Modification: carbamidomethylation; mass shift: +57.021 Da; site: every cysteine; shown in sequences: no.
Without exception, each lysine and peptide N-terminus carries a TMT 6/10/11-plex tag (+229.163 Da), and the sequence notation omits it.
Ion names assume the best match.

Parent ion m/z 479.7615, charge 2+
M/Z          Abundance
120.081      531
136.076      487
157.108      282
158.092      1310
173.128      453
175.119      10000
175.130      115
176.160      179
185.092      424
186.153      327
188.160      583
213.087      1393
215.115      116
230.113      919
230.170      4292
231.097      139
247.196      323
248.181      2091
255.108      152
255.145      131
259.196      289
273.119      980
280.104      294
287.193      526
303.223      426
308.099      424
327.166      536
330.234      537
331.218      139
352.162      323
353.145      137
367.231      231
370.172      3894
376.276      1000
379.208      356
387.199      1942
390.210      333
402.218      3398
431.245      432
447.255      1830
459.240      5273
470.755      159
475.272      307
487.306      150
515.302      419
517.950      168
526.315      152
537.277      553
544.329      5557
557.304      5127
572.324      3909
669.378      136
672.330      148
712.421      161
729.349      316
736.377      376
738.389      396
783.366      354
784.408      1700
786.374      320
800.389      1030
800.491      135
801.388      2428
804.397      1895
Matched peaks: 175.119 y1 +R; 387.199 y3 +PD; 557.304 y5 +GI; 672.330 y6 +D; 287.193 b1 +G; 402.218 b2 +D; 459.240 b3 +G; 572.324 b4 +I; 669.378 b5 +P; 784.408 b6 +D; 157.108 y1-H2O; 158.092 y1-NH3; 273.119 y2-NH3; 370.172 y3-NH3; 259.196 a1; 431.245 a3; 544.329 a4; 470.755 precursor-H2O(2+); 185.092 int. PD-CO; 213.087 int. PD; 230.170 tag ion
Candidate sequences:
1. GDGIPDR 95%
Mods: only the fixed ones; Molecular formula: C37[13C]4H68N11[15N]O14; Calculated monoisotopic mass: 957.5082 Da; Precursor error: +0.2 ppm; Share of listed intensity explained: 70%; Backbone bonds with an ion: 6 of 6; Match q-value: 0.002; Measured neutral mass: 957.508 Da; Order not fixed by the main ion series: none

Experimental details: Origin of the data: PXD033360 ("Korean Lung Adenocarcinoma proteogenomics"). Sample from Homo sapiens. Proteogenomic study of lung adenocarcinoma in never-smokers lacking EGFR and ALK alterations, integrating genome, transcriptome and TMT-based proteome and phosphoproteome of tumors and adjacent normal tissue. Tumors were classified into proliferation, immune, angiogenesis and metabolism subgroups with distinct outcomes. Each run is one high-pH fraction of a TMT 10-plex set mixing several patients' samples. The digestion used trypsin. Precursors were fragmented using HCD; instrument: Q Exactive.